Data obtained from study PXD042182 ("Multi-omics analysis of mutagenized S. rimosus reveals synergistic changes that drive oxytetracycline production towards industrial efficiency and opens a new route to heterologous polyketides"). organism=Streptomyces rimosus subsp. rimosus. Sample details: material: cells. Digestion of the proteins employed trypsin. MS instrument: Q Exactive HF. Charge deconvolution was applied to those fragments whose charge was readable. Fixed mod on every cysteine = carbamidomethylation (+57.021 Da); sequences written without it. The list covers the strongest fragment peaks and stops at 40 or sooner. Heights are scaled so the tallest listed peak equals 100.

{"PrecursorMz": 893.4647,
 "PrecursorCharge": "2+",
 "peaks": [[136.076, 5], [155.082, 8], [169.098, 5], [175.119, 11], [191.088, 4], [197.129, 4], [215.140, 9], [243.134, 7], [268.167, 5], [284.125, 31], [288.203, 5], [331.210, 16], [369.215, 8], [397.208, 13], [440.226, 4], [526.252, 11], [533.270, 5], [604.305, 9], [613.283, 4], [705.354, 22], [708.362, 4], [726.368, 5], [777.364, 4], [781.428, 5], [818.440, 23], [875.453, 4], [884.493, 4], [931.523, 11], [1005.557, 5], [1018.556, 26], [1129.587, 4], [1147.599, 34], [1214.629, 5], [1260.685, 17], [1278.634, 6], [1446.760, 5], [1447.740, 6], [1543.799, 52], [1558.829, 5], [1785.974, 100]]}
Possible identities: {"IEPGEIESLLTASDGVR": "99%"}
Molecular formula: C76H128N20O29
Error: -0.4 ppm
Share of listed intensity explained: 64%
Bond coverage: 13 of 16
From protein: Dimodular nonribosomal peptide synthase (dhbF14, A0ABY3ZFU4)
Taxon: Streptomyces rimosus
Fragment annotation:
- PG internal, 155.082
- y1+, 175.119
- a2+, 215.140
- b2+, 243.134
- EPG internal, 284.125
- y3+, 331.210
- a4+, 369.215
- b4+, 397.208
- b5+, 526.252
- y5+, 533.270
- y6+, 604.305
- PGEIES internal, 613.283
- y7+, 705.354
- y8+, 818.440
- y9+, 931.523
- y10+, 1018.556
- y11-H2O+, 1129.587
- y11+, 1147.599
- y12+, 1260.685
- y14+, 1446.760
- y15+, 1543.799